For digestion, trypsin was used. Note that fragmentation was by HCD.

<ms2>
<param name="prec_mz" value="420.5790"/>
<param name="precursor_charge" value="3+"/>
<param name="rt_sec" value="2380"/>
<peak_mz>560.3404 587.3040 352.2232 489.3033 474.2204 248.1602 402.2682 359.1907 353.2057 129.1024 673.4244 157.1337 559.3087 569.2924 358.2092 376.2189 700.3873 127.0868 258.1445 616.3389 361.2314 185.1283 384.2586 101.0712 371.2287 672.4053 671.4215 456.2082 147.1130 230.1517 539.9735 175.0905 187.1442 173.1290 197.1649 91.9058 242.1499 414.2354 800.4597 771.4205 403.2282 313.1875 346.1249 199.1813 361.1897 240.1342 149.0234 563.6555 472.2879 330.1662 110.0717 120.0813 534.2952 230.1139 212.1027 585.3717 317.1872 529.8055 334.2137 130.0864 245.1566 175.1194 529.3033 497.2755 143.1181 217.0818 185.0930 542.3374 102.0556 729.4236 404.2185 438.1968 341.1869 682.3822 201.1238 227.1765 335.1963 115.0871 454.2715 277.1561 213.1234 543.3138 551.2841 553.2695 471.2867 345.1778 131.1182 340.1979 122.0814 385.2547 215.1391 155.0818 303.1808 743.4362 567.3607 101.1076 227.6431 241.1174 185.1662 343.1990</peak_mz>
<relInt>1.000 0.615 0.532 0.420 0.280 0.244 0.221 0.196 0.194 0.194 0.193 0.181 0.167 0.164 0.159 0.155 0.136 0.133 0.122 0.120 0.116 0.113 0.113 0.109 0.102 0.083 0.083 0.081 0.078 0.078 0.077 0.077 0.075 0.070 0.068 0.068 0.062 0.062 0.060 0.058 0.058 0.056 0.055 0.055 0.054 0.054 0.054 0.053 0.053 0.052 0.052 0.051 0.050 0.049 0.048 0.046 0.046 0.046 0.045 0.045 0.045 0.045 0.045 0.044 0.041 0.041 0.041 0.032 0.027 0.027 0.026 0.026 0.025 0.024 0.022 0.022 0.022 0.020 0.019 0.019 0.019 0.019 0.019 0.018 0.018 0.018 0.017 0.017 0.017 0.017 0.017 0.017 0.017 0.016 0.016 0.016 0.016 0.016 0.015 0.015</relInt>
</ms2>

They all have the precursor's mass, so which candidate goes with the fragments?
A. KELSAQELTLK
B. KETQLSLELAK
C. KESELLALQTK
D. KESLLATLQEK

Candidate C.

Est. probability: 99%
Marked peaks:
y(1)	147.11
y(2)	248.16
y(3)	376.22
y(4)	489.30
y(4) 2+	245.16
y(5)	560.34
y(6)	673.42
b(2)	258.14
b(3)	345.18
b(4)	474.22
b(5)	587.30
b(6)	700.39
b(7)	771.42
y(1)-H2O	129.10
y(1)-NH3	130.09
y(3)-H2O	358.21
y(3)-NH3	359.19
y(5)-NH3	543.31
b(2)-H2O	240.13
b(2)-NH3	241.12
b(4)-H2O	456.21
b(5)-H2O	569.29
b(6)-H2O	682.38
a(1)	101.11
a(2)	230.15
a(5)	559.31
int LA-CO	157.13
int LA	185.13
int LL-CO	199.18
int QT-H2O	212.10
int ES	217.08
int LL	227.18
int QT	230.11
int LQ	242.15
int ALQ	313.19
int SEL	330.17
int LQT	343.20
int ESE	346.12
int ALQT	414.24
immonium Q	101.07
immonium E	102.06